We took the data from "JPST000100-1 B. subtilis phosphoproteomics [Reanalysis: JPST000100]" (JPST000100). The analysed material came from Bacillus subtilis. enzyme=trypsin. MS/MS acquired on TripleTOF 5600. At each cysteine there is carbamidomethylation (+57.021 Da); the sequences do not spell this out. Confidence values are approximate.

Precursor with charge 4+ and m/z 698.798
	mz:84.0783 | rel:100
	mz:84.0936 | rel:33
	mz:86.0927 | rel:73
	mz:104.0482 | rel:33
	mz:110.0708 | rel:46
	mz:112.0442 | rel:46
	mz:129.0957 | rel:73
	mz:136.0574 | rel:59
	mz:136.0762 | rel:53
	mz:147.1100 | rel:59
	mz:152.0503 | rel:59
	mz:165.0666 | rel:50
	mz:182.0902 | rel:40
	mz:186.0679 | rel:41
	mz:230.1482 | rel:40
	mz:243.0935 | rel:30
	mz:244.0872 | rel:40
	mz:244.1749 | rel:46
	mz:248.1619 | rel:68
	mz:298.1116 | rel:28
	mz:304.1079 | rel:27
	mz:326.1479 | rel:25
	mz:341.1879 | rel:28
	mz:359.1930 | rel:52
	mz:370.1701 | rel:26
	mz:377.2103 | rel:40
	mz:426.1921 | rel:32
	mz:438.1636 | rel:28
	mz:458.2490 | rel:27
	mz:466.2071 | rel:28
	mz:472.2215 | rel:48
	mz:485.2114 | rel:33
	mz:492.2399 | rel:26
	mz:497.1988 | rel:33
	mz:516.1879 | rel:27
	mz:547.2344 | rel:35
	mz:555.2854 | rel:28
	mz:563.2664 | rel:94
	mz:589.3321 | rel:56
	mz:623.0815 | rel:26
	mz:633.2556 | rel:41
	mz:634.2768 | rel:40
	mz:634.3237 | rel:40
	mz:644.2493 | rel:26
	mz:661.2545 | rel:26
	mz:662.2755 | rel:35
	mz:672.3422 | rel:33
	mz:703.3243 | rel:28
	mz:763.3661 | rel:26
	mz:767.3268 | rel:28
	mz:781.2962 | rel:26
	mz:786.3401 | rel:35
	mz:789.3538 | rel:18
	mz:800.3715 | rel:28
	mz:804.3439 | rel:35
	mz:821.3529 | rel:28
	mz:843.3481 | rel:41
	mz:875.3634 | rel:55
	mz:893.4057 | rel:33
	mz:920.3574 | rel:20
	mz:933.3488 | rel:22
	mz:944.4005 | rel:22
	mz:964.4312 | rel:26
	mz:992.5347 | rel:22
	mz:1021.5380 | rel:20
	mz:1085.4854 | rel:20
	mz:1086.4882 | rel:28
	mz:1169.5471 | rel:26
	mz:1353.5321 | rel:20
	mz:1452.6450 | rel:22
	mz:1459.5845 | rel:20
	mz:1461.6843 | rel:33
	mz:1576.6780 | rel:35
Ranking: {"SDKTDSSTAMQDM[+15.9949]REEAMQAADETK": "50%", "SDKTDSSTAM[+15.9949]QDMREEAMQAADETK": "40%"}
Too few site-determining ions to place the modification firmly.
Species: Bacillus subtilis; Precursor neutral mass: 2791.163 Da
Assignments for the leading candidate: {"y(1)": 147.11, "y(2)-H2O": 230.15, "y(2)": 248.16, "y(3)-H2O": 359.19, "y(3)": 377.21, "b(5)": 547.23, "y(5)": 563.27, "b(6)": 634.28, "b(8)-H2O": 804.34, "y(22)+++": 821.35, "b(9)-H2O": 875.36, "y(8)": 893.41, "y(9)": 964.43}